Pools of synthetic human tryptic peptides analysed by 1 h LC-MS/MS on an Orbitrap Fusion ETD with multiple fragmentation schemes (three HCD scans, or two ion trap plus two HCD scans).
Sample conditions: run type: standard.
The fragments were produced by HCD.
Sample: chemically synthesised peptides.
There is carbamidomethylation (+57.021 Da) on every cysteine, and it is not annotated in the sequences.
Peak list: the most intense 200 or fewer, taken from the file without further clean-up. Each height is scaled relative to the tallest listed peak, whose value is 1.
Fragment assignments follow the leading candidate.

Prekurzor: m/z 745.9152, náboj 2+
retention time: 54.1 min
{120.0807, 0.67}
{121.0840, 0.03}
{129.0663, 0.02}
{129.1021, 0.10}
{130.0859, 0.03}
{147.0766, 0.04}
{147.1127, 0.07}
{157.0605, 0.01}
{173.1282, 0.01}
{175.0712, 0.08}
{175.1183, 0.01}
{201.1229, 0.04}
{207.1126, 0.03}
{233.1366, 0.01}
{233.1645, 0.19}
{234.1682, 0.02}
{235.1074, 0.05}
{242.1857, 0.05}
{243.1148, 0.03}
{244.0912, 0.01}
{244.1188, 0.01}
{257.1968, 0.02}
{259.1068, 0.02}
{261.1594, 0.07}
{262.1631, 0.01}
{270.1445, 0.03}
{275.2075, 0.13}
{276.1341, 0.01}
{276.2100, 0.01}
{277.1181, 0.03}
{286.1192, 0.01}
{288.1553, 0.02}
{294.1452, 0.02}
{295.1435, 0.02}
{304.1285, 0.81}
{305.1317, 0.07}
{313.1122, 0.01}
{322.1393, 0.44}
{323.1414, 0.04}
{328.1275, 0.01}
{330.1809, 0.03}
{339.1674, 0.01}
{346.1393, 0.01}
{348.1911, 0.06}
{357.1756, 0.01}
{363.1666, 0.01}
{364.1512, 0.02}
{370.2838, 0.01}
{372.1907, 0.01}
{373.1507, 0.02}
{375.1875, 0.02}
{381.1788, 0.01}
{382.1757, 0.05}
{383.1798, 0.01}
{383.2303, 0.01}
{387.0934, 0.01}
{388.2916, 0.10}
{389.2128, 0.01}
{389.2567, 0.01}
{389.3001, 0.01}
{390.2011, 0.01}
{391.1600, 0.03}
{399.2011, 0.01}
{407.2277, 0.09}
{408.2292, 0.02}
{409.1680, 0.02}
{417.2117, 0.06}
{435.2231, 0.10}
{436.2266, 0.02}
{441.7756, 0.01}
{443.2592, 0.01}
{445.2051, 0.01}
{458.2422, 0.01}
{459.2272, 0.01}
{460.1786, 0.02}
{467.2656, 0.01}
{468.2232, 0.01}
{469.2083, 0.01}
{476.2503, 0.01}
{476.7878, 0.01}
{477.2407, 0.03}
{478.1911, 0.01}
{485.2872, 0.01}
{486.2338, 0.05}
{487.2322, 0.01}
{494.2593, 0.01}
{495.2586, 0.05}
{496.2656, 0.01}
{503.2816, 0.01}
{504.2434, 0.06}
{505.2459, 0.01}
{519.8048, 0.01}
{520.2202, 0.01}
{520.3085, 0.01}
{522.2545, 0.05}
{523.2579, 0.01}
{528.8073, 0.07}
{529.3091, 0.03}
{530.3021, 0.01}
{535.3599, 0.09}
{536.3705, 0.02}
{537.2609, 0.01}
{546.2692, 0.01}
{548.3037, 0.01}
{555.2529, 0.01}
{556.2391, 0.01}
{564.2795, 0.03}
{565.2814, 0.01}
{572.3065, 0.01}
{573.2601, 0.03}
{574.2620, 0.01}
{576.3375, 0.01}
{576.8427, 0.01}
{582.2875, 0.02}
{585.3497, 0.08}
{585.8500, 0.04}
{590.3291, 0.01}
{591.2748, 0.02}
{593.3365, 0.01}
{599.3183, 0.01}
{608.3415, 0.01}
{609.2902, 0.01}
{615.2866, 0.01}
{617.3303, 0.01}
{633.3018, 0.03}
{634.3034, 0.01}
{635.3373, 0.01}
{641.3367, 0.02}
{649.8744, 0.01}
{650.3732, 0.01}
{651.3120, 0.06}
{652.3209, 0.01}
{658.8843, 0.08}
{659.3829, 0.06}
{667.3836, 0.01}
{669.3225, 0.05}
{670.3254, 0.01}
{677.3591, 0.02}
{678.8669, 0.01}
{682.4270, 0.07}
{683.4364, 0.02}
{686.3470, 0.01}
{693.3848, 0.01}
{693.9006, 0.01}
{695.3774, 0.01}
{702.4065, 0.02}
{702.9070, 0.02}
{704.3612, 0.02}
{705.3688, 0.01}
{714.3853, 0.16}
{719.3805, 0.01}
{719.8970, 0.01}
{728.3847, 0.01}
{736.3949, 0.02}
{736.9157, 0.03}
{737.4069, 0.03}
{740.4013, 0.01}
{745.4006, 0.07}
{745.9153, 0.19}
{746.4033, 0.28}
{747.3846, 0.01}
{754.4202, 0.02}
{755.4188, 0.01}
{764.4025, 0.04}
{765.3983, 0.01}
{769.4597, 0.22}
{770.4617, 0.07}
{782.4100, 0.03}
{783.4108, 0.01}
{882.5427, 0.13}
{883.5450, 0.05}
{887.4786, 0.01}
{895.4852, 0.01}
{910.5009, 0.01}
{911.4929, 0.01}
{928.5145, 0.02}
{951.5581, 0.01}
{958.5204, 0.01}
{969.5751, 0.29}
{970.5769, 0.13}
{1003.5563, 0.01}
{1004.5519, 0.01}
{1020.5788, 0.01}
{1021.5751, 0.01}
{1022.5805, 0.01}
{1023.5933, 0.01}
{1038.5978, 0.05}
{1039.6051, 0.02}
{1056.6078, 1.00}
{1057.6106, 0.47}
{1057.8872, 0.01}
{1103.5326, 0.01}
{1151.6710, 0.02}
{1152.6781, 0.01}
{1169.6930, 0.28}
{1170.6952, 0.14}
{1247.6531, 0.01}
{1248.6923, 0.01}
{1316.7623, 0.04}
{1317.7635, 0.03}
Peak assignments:
- 147.1127: y1
- 275.2075: y2
- 388.2916: y3
- 535.3599: y4
- 682.4270: y5
- 769.4597: y6
- 882.5427: y7
- 441.7756: y7(2+)
- 969.5751: y8
- 485.2872: y8(2+)
- 1056.6078: y9
- 528.8073: y9(2+)
- 1169.6930: y10
- 585.3497: y10(2+)
- 1316.7623: y11
- 658.8843: y11(2+)
- 702.4065: y12(2+)
- 175.0712: b2
- 322.1393: b3
- 435.2231: b4
- 522.2545: b5
- 609.2902: b6
- 1103.5326: b10
- 129.1021: y1-H2O
- 130.0859: y1-NH3
- 257.1968: y2-H2O
- 370.2838: y3-H2O
- 951.5581: y8-H2O
- 1038.5978: y9-H2O
- 519.8048: y9-H2O(2+)
- 1151.6710: y10-H2O
- 649.8744: y11-H2O(2+)
- 157.0605: b2-H2O
- 304.1285: b3-H2O
- 417.2117: b4-H2O
- 504.2434: b5-H2O
- 591.2748: b6-H2O
- 704.3612: b7-H2O
- 147.0766: a2
- 294.1452: a3
- 407.2277: a4
- 494.2593: a5
- 736.9157: precursor-H2O(2+)
- 737.4069: precursor-NH3(2+)
- 745.9153: precursor(2+)
- 173.1282: internal IS-CO
- 201.1229: internal IS
- 207.1126: internal SF-CO
- 233.1645: internal FI-CO
- 235.1074: internal SF
- 242.1857: internal LK
- 261.1594: internal FI
- 270.1445: internal ISS-H2O
- 288.1553: internal ISS
- 295.1435: internal FF
- 330.1809: internal SFI-H2O
- 348.1911: internal SFI
- 375.1875: internal SSLS
- 382.1757: internal SFF
- 389.2567: internal FLK
- 408.2292: internal FFL
- 495.2586: internal LSFF
- 120.0807: immonium F
- 121.0840: immonium F+i
- 234.1682: internal FI-CO+i
- 262.1631: internal FI+i
- 276.2100: y2+i
- 305.1317: b3-H2O+i
- 323.1414: b3+i
- 383.1798: internal SFF+i
- 436.2266: b4+i
- 496.2656: internal LSFF+i
- 505.2459: b5-H2O+i
- 520.3085: y9-H2O(2+)+i
- 523.2579: b5+i
- 529.3091: y9(2+)+i
- 585.8500: y10(2+)+i
- 650.3732: y11-H2O(2+)+i
- 659.3829: y11(2+)+i
- 683.4364: y5+i
- 702.9070: y12(2+)+i
- 705.3688: b7-H2O+i
- 770.4617: y6+i
- 883.5450: y7+i
- 970.5769: y8+i
- 1039.6051: y9-H2O+i
- 1057.6106: y9+i
- 1152.6781: y10-H2O+i
- 1170.6952: y10+i
- 1317.7635: y11+i
Putative peptide: SSFISSLSFFLKK
Match probability: 99%
Modified residues: none
Precursor mass error: -1.5 ppm
Explained intensity: 80%
Bond coverage: 12 of 12
Observed mass: 1489.816 Da